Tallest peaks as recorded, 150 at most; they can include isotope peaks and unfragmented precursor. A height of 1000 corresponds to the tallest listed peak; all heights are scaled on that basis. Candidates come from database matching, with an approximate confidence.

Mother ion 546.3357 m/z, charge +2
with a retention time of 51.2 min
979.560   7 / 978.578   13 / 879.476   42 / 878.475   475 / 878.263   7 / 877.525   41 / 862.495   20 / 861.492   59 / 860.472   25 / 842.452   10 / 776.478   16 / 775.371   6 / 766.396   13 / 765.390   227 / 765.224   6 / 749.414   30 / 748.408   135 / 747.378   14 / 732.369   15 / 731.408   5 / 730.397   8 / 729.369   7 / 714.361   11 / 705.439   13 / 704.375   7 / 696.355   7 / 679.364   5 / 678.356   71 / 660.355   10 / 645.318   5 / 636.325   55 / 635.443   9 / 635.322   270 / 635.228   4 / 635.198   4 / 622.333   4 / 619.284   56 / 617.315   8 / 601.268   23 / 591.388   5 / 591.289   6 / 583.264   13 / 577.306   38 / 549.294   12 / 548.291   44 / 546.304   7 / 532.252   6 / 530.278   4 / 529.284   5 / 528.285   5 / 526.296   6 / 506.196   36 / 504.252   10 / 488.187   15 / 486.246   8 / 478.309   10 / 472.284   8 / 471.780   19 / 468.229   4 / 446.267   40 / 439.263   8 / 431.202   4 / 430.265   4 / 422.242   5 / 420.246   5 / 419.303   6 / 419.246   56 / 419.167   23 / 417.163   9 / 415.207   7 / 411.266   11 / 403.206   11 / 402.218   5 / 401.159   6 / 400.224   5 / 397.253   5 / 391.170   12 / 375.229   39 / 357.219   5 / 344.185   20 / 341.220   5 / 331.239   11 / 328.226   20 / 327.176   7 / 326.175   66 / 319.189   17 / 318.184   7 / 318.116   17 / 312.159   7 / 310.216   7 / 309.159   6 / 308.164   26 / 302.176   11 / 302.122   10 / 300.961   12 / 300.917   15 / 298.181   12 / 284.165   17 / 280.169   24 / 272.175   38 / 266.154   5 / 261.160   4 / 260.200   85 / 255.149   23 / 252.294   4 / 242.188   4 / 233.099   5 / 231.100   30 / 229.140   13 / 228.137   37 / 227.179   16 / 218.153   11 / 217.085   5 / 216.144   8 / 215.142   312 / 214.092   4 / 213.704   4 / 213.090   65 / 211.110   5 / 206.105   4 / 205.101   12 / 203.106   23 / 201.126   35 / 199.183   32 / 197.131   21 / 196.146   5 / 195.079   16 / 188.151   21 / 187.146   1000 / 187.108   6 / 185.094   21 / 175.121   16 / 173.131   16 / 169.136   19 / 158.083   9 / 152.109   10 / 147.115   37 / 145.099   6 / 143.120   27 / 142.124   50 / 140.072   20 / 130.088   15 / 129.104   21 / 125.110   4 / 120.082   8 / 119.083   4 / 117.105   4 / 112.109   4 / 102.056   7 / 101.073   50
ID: LTTANLFLAK, confident, 99%
Formula: C51H86N12O14 | Cleavages seen: 8 of 9 | Order not fixed by the main ion series: N5-L6
Marked peaks:
120.082 → F immonium
129.104 → y_1-H2O+
130.088 → y_1-NH3+
147.115 → y_1+
187.146 → a_2+
188.151 → a_2+ M+1
197.131 → b_2-H2O+
201.126 → y_2-NH3+
215.142 → b_2+
216.144 → b_2+ M+1
218.153 → y_2+
298.181 → b_3-H2O+
331.239 → y_3+
400.224 → int TANL
430.265 → y_8-H2O++
439.263 → y_8++
478.309 → y_4+
705.439 → y_6+
776.478 → y_7+
877.525 → y_8+
978.578 → y_9+
Probable co-eluting peptide: TILSTMADIK/2 at m/z 546.81, with y_2+ 260.200, b_3+ 328.226, y_3+ 375.229, y_4+ 446.267, y_5+ 577.306, y_6+ 678.356, y_7+ 765.390, y_8+ 878.475

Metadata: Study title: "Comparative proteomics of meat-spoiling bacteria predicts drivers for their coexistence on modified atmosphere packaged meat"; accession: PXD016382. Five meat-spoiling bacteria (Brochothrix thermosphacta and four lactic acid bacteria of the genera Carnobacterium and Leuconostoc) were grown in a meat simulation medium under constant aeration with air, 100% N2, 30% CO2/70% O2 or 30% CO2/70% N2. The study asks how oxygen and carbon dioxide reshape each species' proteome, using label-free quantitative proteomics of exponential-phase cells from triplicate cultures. Sample details: material: bacterial cells; medium: meat simulation medium; time: exponential growth phase. Proteolytic enzyme: trypsin. MS2 spectra: HCD, acquired on Q Exactive HF-X.